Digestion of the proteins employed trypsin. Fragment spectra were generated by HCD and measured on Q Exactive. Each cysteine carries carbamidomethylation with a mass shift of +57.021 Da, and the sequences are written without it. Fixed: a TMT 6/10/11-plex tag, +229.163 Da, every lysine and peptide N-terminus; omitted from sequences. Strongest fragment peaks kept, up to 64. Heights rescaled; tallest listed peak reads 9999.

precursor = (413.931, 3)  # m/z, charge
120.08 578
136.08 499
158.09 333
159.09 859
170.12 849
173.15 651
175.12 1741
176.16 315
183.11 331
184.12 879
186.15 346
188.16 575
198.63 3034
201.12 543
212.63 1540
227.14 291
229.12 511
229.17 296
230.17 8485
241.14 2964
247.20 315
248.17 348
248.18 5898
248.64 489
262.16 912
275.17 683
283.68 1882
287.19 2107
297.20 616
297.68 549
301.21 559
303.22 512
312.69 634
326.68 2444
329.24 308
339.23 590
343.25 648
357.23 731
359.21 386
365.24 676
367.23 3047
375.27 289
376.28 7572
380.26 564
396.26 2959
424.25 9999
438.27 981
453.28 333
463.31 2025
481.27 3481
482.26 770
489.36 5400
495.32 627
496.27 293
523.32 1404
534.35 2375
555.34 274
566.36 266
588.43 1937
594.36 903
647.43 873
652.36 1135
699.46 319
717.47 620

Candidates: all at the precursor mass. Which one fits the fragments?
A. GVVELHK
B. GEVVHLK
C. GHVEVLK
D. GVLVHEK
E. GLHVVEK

Answer: C
Counting the matched b and y ions gives 2 for A, 3 for B, 11 for C, 2 for D and 2 for E.

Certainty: 0.99
Peak labels: 201.12 (internal VE-CO) | 212.63 (b_2++) | 229.12 (internal VE) | 230.17 (cleaved tag) | 262.16 (b_3++) | 287.19 (b_1) | 326.68 (b_4++) | 376.28 (y_1) | 396.26 (a_2) | 424.25 (b_2) | 489.36 (y_2) | 495.32 (a_3) | 523.32 (b_3) | 588.43 (y_3) | 652.36 (b_4) | 699.46 (y_4-H2O) | 717.47 (y_4)